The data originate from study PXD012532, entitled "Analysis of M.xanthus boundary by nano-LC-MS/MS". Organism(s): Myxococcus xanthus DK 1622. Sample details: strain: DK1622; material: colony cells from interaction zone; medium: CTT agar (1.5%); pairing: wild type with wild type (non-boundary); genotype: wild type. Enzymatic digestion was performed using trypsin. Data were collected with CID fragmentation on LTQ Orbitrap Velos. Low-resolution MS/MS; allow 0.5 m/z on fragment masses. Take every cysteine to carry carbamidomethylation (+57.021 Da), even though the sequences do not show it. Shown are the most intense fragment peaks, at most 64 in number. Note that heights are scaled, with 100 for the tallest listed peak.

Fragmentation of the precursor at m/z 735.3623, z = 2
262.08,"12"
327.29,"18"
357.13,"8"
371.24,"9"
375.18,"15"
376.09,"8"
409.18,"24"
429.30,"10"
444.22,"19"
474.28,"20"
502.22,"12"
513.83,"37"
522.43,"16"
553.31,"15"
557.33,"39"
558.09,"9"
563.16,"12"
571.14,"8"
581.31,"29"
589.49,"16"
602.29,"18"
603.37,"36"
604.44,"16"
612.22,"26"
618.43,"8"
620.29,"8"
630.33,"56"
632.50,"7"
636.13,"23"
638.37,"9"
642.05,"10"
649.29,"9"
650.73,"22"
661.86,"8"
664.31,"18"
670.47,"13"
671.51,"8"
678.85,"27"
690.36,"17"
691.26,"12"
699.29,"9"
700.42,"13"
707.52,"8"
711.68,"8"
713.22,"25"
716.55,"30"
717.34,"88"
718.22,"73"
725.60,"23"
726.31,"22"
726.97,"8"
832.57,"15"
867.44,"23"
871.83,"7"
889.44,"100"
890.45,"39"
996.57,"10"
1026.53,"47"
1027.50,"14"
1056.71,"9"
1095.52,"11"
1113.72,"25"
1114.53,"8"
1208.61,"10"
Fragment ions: 262.08 (y2) | 357.13 (b3) | 375.18 (y3) | 444.22 (b4) | 474.28 (y4) | 513.83 (y9^2) | 553.31 (a5) | 557.33 (y10^2) | 581.31 (b5) | 603.37 (y5) | 604.44 (y5 iso1) | 620.29 (b6-H2O) | 638.37 (b6) | 678.85 (y12^2) | 700.42 (y6-H2O) | 726.31 (precursor-H2O^2) | 832.57 (y7) | 867.44 (b8) | 889.44 (y8) | 890.45 (y8 iso1) | 996.57 (b9) | 1026.53 (y9) | 1027.50 (y9 iso1) | 1095.52 (b10) | 1208.61 (b11)
Best candidate: LGWSHGNDEVISR (high, 99%)
Modified residues: none
Chemical formula: C63H96N20O21
Theoretical neutral mass: 1468.7059 Da
Explained intensity: 45%
Bond coverage: 9 of 12
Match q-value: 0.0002
Source protein: Glutamate--tRNA ligase (gltX, Q1D8Y1)